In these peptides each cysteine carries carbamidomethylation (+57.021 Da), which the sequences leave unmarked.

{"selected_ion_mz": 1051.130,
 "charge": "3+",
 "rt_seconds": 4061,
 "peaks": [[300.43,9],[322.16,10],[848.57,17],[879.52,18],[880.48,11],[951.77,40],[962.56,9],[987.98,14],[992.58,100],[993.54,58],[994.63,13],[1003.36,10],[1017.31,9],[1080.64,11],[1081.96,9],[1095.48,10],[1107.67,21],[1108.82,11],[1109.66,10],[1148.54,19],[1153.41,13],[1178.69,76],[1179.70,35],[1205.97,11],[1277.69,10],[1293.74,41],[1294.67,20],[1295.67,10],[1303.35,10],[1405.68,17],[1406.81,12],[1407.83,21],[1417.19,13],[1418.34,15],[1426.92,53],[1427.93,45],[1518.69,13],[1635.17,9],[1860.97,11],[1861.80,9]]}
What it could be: {"NGQPESEDKYGTTTSQLDADGSYFLYSR + a sodium ion in place of a proton (+21.982 Da) (site open)": 0.40, "other": 0.60}
Observed mass: 3150.368 Da
Peak identities: 848.57 y6 | 879.52 b8 | 880.48 b8 isotope | 951.77 y25+++ | 992.58 y8 | 993.54 y8 isotope | 1080.64 b20++ | 1107.67 y9 | 1108.82 y9 isotope | 1178.69 y10 | 1179.70 y10 isotope | 1205.97 y21++ | 1293.74 y11 | 1294.67 y11 isotope | 1406.81 y12 | 1426.92 y25++

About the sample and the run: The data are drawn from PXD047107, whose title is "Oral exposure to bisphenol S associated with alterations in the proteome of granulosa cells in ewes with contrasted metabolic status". Organism(s): Ovis aries. Recorded for this sample: strain: Ile-de-France; material: granulosa cells from preovulatory follicles; fraction: gel band 2. The digestion used trypsin. Spectrometer: LTQ Orbitrap Velos. Fragment m/z values are accurate only to about 0.5.